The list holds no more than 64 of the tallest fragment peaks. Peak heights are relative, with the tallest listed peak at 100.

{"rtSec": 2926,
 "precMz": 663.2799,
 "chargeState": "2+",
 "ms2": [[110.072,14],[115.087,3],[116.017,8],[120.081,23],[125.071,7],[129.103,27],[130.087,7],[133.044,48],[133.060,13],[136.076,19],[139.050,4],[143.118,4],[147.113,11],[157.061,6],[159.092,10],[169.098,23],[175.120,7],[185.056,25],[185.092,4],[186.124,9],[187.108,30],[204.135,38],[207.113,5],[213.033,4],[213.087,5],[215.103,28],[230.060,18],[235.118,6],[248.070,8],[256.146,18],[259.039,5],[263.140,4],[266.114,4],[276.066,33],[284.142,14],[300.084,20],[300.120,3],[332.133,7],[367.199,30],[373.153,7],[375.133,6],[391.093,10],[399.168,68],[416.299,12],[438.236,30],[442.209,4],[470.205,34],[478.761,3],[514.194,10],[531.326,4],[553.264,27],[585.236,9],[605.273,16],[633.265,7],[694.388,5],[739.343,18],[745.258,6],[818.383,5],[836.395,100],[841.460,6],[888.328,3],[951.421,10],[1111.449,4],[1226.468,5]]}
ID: VDC(cam)DPWDAYGK
Conf.: 99%
Elemental formula: C58H80N14O20S
Mass error: +4.4 ppm
Explained intensity: 62%
Cleavages seen: 9 of 10
Protein match: Flagellar filament outer layer protein FlaA (FUT82_03555, A0A0B7GZY4)
Protein positions: 212-222
Residues the ladder does not order: V1-D2
Ion assignments:
836.395 y7
399.168 internal DPW
133.044 immonium C(cam)
204.135 y2
470.205 internal PWDA
438.236 y4
367.199 y3
187.108 a2
215.103 b2
129.103 y1-H2O
553.264 y5
136.076 immonium Y
739.343 y6
147.113 y1
391.093 internal DC(cam)D
514.194 internal DPWD
159.092 immonium W
951.421 y8
186.124 y2-H2O
633.265 internal PWDAY
130.087 y1-NH3
373.153 internal WDA
375.133 b3
818.383 y7-H2O
1111.449 y9
888.328 b7
Further peaks fit a co-eluting peptide: HPDSFC(cam)SGAADFYDKLR (3+), giving y1 175.120, b2 235.118, y3 416.299, y4 531.326, y5 694.388, y6 841.460

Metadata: Conditions of this sample: material: cell pellet. Peptides were generated by digestion with trypsin. The data come from Q Exactive.